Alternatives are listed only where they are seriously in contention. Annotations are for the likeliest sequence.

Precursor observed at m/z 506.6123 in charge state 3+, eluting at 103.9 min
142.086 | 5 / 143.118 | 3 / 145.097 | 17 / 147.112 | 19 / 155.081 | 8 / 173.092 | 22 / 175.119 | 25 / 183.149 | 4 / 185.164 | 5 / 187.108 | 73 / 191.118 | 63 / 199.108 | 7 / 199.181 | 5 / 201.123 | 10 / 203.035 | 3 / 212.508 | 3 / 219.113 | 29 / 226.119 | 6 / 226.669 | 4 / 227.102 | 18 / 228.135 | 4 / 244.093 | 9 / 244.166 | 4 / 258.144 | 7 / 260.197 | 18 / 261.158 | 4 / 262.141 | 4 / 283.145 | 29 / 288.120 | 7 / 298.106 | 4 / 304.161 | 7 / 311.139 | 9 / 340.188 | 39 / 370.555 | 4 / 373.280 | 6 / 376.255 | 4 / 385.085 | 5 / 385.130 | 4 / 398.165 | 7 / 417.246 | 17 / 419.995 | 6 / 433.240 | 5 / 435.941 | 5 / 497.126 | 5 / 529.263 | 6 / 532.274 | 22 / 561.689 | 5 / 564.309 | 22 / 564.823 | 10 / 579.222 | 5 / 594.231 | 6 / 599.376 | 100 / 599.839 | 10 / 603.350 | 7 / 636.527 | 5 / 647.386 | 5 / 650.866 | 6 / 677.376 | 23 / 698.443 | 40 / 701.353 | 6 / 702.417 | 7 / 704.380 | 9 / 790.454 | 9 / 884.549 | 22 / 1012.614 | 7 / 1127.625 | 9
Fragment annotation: y1 +K 147.11 | y2 +L 260.20 | y3 +L 373.28 | y5 +PE 599.38 | y6 +V 698.44 | y7 +K[Carboxymethyl] 884.55 | y9 +GA 1012.61 | y10 +D 1127.63 | y10^2+ 564.31 | y11^2+ +A 599.84 | b2 +FA 219.11 | y13-NH3^2+ 677.38 | a2 191.12 | internal-AT-CO 145.10 | internal-AT-H2O 155.08 | internal-AT 173.09 | internal-PE-CO 199.11 | internal-PE 227.10 | internal-ADG 244.09 | internal-AK[Carboxymethyl] 258.14 | internal-TAD 288.12 | internal-PEL 340.19
Best hit: FATADGAK[Carboxymethyl]VPELLK
Posterior probability: 75%
Measured neutral mass: 1516.815 Da

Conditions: Conditions of this sample: organism: Bdellovibrio bacteriovorus; material: cells; extract: whole cell extract; method: Q Exactive, HCD, 120 min gradient. The protease here was trypsin. Fragmentation | HCD.